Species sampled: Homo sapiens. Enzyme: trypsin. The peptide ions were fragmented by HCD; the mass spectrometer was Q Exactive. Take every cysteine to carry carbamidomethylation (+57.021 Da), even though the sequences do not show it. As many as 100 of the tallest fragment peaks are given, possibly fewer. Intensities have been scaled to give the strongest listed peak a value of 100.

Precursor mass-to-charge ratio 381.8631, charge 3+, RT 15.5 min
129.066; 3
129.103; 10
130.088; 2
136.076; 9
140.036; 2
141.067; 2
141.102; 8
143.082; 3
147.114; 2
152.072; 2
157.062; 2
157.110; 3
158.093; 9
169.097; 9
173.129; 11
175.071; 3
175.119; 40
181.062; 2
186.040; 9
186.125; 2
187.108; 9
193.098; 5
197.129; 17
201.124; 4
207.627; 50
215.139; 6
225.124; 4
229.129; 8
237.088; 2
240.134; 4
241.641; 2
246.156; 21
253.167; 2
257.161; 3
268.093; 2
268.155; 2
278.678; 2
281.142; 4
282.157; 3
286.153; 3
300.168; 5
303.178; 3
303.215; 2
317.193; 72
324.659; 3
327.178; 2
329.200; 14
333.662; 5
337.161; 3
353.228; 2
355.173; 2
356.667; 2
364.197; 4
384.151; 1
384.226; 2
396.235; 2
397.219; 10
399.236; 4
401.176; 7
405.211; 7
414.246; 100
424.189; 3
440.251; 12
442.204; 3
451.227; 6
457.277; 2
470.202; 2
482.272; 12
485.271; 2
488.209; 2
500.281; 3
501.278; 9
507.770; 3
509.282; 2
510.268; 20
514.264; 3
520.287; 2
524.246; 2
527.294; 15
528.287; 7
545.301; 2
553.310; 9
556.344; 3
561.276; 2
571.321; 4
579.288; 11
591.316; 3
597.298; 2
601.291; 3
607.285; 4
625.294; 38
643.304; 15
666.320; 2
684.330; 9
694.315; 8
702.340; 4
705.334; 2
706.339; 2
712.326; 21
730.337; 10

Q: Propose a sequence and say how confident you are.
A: ELREDSPAAR (99%)

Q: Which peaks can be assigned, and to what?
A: 141.102 (int(PA-28)) | 143.082 (int(AA)) | 157.110 (y1-18) | 158.093 (y1-17) | 169.097 (int(PA)) | 175.119 (y1) | 207.627 (y4^2) | 215.139 (a2) | 225.124 (b2-18) | 229.129 (y2-17) | 240.134 (int(PAA)) | 246.156 (y2) | 286.153 (int(RE)) | 300.168 (y3-17) | 317.193 (y3) | 356.667 (b6-18^2) | 396.235 (y4-18) | 397.219 (y4-17) | 399.236 (b3) | 401.176 (int(RED)) | 414.246 (y4) | 451.227 (y8^2) | 488.209 (int(REDS)) | 501.278 (y5) | 507.770 (y9^2) | 510.268 (b4-18) | 514.264 (int(LRED)) | 625.294 (b5-18) | 643.304 (b5) | 702.340 (a6) | 712.326 (b6-18) | 730.337 (b6)